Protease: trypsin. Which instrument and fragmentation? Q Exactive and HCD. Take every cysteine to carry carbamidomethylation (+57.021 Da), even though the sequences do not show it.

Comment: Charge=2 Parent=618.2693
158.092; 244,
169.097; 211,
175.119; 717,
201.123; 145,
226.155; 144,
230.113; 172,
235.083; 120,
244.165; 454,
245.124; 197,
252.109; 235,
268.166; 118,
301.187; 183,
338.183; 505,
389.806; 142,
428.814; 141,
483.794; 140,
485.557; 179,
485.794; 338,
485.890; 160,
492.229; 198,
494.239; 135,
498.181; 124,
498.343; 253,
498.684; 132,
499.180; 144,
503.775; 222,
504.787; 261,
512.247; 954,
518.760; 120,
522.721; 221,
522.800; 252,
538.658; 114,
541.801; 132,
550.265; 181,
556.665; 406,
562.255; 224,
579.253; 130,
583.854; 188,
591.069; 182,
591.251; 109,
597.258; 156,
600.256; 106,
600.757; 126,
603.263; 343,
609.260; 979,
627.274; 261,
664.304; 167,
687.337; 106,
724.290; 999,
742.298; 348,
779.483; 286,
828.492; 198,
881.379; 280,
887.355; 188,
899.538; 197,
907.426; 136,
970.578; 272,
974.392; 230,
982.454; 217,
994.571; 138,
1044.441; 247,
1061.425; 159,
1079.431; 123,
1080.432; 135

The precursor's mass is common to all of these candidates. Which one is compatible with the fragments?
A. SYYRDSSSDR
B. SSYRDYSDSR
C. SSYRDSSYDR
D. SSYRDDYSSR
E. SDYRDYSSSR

Which one? D, SSYRDDYSSR.

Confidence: 0.99
Fragment assignments: 158.09 -> y1-NH3; 175.12 -> y1; 245.12 -> y2-NH3; 494.24 -> b4; 512.25 -> y4; 522.72 -> y8-NH3++; 591.25 -> b5-H2O; 609.26 -> b5; 627.27 -> y5; 724.29 -> b6; 742.30 -> y6; 881.38 -> y7-NH3; 887.36 -> b7; 974.39 -> b8; 1044.44 -> y8-NH3; 1061.43 -> b9